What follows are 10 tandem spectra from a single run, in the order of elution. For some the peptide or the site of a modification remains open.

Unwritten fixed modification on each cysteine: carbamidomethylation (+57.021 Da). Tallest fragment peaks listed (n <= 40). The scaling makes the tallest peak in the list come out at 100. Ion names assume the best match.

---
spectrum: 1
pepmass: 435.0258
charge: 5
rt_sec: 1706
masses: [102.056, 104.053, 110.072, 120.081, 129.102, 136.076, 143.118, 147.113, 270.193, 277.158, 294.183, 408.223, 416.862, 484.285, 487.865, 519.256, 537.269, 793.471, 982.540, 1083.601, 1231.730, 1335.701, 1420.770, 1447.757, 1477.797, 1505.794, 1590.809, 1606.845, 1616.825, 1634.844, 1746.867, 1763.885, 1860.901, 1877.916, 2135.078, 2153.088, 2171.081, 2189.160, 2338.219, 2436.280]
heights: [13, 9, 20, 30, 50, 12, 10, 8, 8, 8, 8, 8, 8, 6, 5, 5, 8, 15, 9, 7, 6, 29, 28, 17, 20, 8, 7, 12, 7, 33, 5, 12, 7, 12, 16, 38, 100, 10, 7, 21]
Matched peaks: y1 (147.11) | y2 (294.18) | y3 (408.22) | y4 (537.27) | y13 (1590.81) | b11 (1335.70) | b13 (1505.79) | b14 (1634.84) | b15 (1763.89) | b16 (1877.92) | y1-H2O (129.10) | y2-NH3 (277.16) | y4-H2O (519.26) | b14-H2O (1616.83) | b15-NH3 (1746.87) | b16-NH3 (1860.90) | a13 (1477.80) | a14 (1606.85) | immonium E (102.06) | immonium H (110.07) | immonium F (120.08)
ID: HKSEVAHRFKDLGEENFK
Reliability: 0.90
Species: Homo sapiens

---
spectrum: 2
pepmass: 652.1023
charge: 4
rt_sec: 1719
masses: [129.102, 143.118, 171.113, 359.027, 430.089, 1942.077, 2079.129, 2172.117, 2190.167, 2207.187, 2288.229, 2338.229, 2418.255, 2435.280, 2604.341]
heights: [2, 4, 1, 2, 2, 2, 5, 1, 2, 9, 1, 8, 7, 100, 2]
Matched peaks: y17 (1942.08) | y18 (2079.13) | y19 (2207.19) | y20 (2338.23) | y21 (2435.28) | b2 (171.11) | y19-NH3 (2190.17) | y21-NH3 (2418.26) | a2 (143.12)
ID: AVPMQHNNRPTQPLKGRTVRASF
Reliability: 0.60

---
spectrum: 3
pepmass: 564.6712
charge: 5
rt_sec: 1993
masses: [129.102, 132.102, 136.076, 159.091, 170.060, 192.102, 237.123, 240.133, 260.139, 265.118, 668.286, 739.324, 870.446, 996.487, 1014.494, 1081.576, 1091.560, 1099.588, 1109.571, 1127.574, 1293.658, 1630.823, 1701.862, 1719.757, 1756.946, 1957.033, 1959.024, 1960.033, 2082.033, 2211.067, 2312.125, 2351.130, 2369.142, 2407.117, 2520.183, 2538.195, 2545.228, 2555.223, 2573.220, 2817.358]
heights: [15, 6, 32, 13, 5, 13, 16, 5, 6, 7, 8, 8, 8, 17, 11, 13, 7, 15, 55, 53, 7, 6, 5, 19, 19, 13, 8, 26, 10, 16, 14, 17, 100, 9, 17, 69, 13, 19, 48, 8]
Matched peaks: y5 (668.29) | y6 (739.32) | y17 (2082.03) | y18 (2211.07) | y19 (2312.13) | y20 (2369.14) | y21 (2555.22) | b2 (265.12) | y1-H2O (129.10) | y20-H2O (2351.13) | y21-NH3 (2538.20) | b16-H2O^2+ (996.49) | a2 (237.12) | int. PAA (240.13) | immonium Y (136.08) | immonium W (159.09)
ID: YTWGTEEFERSKRKNPAAYENDK
Reliability: 0.90
Species: Homo sapiens

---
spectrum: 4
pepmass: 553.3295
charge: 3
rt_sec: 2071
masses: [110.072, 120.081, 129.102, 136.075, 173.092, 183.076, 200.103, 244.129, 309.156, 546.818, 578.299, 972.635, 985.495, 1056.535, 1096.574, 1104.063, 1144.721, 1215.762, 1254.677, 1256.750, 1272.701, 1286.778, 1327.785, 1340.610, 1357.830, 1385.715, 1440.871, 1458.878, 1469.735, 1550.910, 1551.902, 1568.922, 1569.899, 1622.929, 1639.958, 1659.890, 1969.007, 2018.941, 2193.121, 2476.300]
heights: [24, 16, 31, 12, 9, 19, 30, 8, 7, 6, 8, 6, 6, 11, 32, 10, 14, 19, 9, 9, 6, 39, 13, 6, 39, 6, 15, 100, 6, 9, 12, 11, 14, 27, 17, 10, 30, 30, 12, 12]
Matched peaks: y8 (972.64) | y10 (1144.72) | y11 (1215.76) | y13 (1357.83) | y14 (1458.88) | b2 (200.10) | y14-H2O (1440.87) | y15-H2O (1568.92) | y15-NH3 (1569.90) | b2-NH3 (183.08) | int. TA (173.09) | int. TAA (244.13) | immonium F (120.08)
ID: AQTAAATAPRIKKFAI
Reliability: 0.90
Species: Homo sapiens

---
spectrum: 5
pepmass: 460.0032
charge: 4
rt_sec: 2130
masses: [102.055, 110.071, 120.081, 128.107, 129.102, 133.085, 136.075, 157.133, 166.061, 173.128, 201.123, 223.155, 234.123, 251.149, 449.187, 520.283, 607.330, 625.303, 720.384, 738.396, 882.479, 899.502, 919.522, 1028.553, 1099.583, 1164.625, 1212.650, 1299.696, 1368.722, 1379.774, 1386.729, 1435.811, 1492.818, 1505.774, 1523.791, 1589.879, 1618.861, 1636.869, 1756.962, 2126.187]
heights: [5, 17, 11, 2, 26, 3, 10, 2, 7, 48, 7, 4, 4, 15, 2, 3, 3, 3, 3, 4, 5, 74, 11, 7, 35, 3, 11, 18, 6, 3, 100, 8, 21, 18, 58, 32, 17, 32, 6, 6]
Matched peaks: y8 (899.50) | y9 (1028.55) | y10 (1099.58) | y12 (1299.70) | y13 (1386.73) | y14 (1523.79) | y15 (1636.87) | b2 (201.12) | y8-NH3 (882.48) | y13-H2O (1368.72) | y14-H2O (1505.77) | y15-H2O (1618.86) | b5-H2O (520.28) | a2 (173.13) | int. IH-CO (223.16) | int. IH (251.15) | immonium E (102.06) | immonium H (110.07)
ID: SIIHSSLAEPRVSVREG
Reliability: 0.99
Species: Homo sapiens

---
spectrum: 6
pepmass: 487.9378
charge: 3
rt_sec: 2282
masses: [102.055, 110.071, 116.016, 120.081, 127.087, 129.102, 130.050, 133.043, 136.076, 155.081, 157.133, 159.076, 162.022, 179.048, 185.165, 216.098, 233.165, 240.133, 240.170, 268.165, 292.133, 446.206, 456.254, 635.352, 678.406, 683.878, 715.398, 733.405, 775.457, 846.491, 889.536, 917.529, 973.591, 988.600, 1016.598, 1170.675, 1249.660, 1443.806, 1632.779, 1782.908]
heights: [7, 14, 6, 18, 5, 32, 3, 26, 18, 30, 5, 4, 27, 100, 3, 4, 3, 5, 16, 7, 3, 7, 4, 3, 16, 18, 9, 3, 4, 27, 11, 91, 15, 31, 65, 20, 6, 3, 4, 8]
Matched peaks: y1 (179.05) | y2 (292.13) | y4 (446.21) | b6 (678.41) | b7 (775.46) | b8 (846.49) | b9 (917.53) | b10 (1016.60) | b12 (1170.68) | a2 (157.13) | a9 (889.54) | a10 (988.60) | int. PG-CO (127.09) | int. PG (155.08) | int. PAA (240.13) | int. VPA (268.17) | immonium H (110.07) | immonium C(cam) (133.04)
ID: ALHRTVPAAVPGIC
Reliability: 0.99
Species: Homo sapiens

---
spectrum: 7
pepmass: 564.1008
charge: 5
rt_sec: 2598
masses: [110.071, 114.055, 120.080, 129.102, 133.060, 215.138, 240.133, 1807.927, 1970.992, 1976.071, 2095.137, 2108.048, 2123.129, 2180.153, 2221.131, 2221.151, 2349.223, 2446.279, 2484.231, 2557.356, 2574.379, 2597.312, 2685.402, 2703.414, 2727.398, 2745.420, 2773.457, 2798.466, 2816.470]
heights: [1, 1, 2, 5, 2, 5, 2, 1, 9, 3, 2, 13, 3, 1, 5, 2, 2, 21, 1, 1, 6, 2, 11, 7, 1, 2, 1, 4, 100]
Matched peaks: y15 (1807.93) | y17 (2108.05) | y18 (2221.15) | y19 (2349.22) | y20 (2446.28) | y21 (2574.38) | y22 (2703.41) | b1 (114.06) | b16 (1970.99) | b22 (2727.40) | y21-NH3 (2557.36) | y22-H2O (2685.40) | b20-NH3 (2484.23) | b21-NH3 (2597.31) | precursor (2816.47) | immonium H (110.07) | immonium F (120.08)
ID: (ac)-AEKPKLHYFNARGRMESTRWLLA
Reliability: 0.90
Species: Homo sapiens

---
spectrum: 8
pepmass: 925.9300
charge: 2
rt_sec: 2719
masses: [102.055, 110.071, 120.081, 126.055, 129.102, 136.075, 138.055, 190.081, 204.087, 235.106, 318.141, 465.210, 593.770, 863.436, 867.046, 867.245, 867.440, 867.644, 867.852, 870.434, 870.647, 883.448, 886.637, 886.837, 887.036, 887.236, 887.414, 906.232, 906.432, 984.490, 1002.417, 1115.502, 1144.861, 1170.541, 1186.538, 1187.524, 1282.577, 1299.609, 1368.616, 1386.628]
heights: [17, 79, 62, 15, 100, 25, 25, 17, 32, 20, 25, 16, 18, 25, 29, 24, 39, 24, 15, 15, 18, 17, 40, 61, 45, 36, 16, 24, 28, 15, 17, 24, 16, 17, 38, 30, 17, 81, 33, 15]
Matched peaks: y2 (190.08) | y4 (318.14) | y5 (465.21) | b9 (1002.42) | b10 (1115.50) | b11 (1186.54) | b11^2+ (593.77) | b12 (1299.61) | b13 (1386.63) | b12-NH3 (1282.58) | b13-H2O (1368.62) | immonium E (102.06) | immonium F (120.08)
ID: KQSGEDNQDLAISFAGNG
Reliability: 0.90
Species: Homo sapiens

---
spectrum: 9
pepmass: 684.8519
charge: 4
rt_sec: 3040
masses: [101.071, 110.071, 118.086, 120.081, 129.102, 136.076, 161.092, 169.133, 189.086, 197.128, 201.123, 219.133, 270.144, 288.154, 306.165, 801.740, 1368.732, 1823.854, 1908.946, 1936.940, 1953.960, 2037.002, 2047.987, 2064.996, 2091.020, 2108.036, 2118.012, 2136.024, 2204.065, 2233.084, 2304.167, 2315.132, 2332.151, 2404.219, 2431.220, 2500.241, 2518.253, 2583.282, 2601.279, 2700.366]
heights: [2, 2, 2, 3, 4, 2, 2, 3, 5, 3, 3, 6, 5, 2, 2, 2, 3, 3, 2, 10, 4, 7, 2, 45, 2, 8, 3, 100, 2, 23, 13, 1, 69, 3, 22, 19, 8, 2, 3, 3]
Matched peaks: y1 (118.09) | y2 (219.13) | y3 (306.17) | b15 (1823.85) | b16 (1936.94) | b17 (2065.00) | b18 (2136.02) | b19 (2233.08) | b20 (2332.15) | b21 (2431.22) | b22 (2518.25) | y2-H2O (201.12) | y3-H2O (288.15) | b17-NH3 (2047.99) | b18-H2O (2118.01) | b20-NH3 (2315.13) | b22-H2O (2500.24) | b23-H2O (2601.28) | a16 (1908.95) | a17 (2037.00) | a18 (2108.04) | a20 (2304.17) | int. ST-CO (161.09) | int. PV-CO (169.13) | int. ST (189.09) | int. PV (197.13) | immonium Q (101.07) | immonium H (110.07) | immonium F (120.08)
ID: (ac)-MDFSRRSFHRSLSSSLQAPVVSTV
Reliability: 0.90
Species: Homo sapiens

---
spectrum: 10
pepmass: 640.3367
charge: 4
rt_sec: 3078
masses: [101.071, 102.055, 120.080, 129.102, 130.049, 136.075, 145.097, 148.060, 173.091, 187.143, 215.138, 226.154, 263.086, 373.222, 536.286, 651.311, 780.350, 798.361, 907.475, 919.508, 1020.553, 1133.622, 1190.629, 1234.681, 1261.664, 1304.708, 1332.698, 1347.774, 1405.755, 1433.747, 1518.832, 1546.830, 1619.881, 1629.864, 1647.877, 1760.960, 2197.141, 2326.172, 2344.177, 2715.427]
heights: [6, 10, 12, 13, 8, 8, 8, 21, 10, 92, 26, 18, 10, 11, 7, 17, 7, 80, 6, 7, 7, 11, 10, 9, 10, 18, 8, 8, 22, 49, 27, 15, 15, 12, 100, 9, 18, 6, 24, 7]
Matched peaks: y1 (148.06) | y2 (263.09) | y6 (798.36) | y21 (2344.18) | b2 (215.14) | b12 (1234.68) | b13 (1347.77) | b15 (1518.83) | b16 (1647.88) | b17 (1760.96) | y1-H2O (130.05) | y6-H2O (780.35) | y21-H2O (2326.17) | b16-H2O (1629.86) | a2 (187.14) | a16 (1619.88) | int. TA-CO (145.10) | int. TA (173.09) | int. PK (226.15) | int. PKF (373.22) | int. PKFY (536.29) | int. PKFYD (651.31) | immonium E (102.06) | immonium F (120.08) | immonium Y (136.08)
ID: TITAAGVDHRVILGNELPKFYDE
Reliability: 0.90
Species: Homo sapiens

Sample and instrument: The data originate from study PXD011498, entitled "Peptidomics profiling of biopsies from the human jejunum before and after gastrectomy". The sample derives from Homo sapiens. Biopsies were homogenised in 6 M guanidine HCl, proteins were precipitated with 80% acetonitrile, and peptides were cleaned by HLB micro-elution SPE, then reduced and alkylated. Nano/normal-flow LC-MS/MS ran on a Q Exactive Plus with data-dependent acquisition; peptides were identified in Peaks. Recorded for this sample: material: jejunum biopsy tissue; extract: peptides, guanidine HCl homogenate, acetonitrile precipitation, HLB solid phase extraction, reduced and alkylated. Take into account that no protease digestion was applied to these peptides.